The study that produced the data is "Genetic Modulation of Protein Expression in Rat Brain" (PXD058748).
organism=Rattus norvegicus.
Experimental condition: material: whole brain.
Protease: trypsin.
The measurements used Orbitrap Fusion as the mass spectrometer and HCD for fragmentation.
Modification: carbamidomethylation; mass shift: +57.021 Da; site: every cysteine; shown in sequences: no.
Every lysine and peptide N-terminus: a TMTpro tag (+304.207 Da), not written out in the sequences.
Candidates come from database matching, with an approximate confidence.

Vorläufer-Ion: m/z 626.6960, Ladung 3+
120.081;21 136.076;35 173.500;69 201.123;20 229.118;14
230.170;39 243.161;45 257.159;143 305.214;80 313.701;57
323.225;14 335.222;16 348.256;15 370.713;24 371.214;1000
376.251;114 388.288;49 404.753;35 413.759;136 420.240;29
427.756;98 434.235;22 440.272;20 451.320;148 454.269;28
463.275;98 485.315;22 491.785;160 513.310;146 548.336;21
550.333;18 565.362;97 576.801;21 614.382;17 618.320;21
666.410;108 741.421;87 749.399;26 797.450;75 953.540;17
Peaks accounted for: y1 +K = 451.320 | b4 = 741.421 | imm Y = 136.076 | cleaved tag = 305.214
Candidate: SSVYLQMNSLK, probability 0.60
Precursor neutral mass: 1877.066 Da